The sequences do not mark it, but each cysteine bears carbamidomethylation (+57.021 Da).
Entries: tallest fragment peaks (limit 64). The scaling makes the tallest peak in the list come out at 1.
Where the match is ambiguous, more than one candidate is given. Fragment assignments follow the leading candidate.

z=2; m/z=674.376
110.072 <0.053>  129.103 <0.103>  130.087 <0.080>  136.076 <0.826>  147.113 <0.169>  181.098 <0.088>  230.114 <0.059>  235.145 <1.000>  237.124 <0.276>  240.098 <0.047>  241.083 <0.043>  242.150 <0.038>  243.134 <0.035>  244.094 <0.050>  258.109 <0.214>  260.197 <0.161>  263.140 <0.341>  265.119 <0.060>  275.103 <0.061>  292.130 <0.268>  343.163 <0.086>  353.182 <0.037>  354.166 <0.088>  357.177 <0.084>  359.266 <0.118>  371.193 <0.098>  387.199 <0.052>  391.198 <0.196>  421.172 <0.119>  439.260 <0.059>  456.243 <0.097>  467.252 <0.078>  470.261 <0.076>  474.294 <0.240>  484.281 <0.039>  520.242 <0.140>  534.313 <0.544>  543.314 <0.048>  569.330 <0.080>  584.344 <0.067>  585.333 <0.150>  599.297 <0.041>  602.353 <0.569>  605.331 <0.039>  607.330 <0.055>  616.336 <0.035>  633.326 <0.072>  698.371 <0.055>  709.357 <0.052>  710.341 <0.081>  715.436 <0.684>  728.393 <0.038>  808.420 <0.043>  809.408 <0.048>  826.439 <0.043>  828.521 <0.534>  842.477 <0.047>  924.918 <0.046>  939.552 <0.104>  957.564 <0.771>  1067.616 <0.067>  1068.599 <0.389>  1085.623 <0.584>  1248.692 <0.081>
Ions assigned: 147.113 = y1+, 260.197 = y2+, 359.266 = y3+, 474.294 = y4+, 602.353 = y5+, 715.436 = y6+, 828.521 = y7+, 957.564 = y8+, 1085.623 = y9+, 543.314 = y9++, 1248.692 = y10+, 263.140 = b2+, 391.198 = b3+, 520.242 = b4+, 633.326 = b5+, 129.103 = y1-H2O+, 130.087 = y1-NH3+, 584.344 = y5-H2O+, 939.552 = y8-H2O+, 1067.616 = y9-H2O+, 1068.599 = y9-NH3+, 534.313 = y9-H2O++, 616.336 = y10-NH3++, 728.393 = b6-H2O+, 235.145 = a2+, 605.331 = a5+, 230.114 = int QE-CO, 240.098 = int QE-H2O, 242.150 = int IQ, 243.134 = int EL, 244.094 = int QD, 258.109 = int QE, 292.130 = int YQ, 343.163 = int QDV, 353.182 = int QEL-H2O, 357.177 = int IQD, 371.193 = int QEL, 421.172 = int YQE, 456.243 = int IQDV, 470.261 = int LIQD, 484.281 = int QELI, 136.076 = imm(Y)
Top candidate: VYQELIQDVLK (confidence 99%)
Chemical formula: C62H102N14O19
Monoisotopic mass: 1346.7446 Da
Share of listed intensity explained: 85%
Bonds covered: 10 of 10

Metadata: The biological source of the sample is Homo sapiens. Spectra were acquired by HCD fragmentation.